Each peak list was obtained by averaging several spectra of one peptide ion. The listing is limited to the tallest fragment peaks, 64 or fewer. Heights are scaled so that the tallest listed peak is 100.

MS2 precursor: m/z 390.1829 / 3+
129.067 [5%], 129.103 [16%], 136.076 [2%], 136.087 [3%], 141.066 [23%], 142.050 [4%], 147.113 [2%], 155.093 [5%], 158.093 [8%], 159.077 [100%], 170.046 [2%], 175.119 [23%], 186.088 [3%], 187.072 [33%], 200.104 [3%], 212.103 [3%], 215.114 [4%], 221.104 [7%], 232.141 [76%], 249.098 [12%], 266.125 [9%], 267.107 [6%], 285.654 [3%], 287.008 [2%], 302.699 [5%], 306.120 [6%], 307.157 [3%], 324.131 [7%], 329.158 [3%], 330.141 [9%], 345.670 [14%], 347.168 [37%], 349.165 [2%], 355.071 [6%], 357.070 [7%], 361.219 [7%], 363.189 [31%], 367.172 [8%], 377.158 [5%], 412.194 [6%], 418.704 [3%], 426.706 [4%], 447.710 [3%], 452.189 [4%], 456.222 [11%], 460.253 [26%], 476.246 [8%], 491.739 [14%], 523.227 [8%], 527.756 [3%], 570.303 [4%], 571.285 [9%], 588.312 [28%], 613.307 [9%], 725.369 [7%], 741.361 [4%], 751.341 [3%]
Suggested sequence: DAAGEHQIN[Deamidated]GR
Certainty: 99%
Close rivals: none
Chemical formula: C46H73N17O19
Share of listed intensity explained: 73%
Cleavages seen: 8 of 10
Matched peaks:
159.08  a2
232.14  y2
347.17  y3
187.07  b2
363.19  y6++
588.31  y5
460.25  y4
175.12  y1
491.74  y9++
249.10  internal-EH-H2O
456.22  y8++
266.13  internal-HQ
571.29  y5-NH3
330.14  y3-NH3
158.09  y1-NH3
725.37  y6
324.13  internal-GEH
267.11  internal-EH
306.12  internal-GEH-H2O
129.07  internal-AG
452.19  internal-GEHQ
215.11  y2-NH3
329.16  y3-H2O
418.70  y7-H2O++
447.71  y8-NH3++
200.10  internal-AAG

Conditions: Species sampled: Escherichia coli. Tandem mass spectra were obtained by HCD.